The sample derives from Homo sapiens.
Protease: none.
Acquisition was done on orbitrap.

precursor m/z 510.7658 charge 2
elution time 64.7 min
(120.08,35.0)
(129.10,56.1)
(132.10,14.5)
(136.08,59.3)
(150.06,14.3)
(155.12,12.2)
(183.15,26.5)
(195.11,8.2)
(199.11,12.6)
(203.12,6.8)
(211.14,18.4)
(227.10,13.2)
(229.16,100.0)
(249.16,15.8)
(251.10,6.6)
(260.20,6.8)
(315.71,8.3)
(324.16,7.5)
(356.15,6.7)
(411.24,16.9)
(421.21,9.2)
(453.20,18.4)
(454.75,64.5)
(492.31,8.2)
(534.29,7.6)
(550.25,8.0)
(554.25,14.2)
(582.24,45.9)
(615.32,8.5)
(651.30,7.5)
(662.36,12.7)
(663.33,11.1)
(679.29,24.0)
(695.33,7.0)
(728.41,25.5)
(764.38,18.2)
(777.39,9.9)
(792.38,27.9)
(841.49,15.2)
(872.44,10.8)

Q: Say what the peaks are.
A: 132.10 [y1], 183.15 [a2], 211.14 [b2], 229.16 [y2], 324.16 [PPE internal], 356.15 [PEE internal], 421.21 [PPPE internal], 453.20 [PPEE internal], 534.29 [b5], 550.25 [PPPEE internal], 582.24 [PPEEE internal], 663.33 [b6], 679.29 [PPPEEE internal], 695.33 [y6-H2O], 764.38 [a7], 792.38 [b7]

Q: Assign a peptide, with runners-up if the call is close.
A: LPPPEEEPL
Estimated probability: 99%
Other candidates: none

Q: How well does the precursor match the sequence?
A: Calculation gives m/z 510.7660, hence an error of -0.5 ppm.

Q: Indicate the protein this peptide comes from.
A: NADH-cytochrome b5 reductase 3 (CYB5R3, P00387), residues 262 to 270.

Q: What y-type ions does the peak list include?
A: y1 and y2.

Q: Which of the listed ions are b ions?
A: b2, b5, b6 and b7.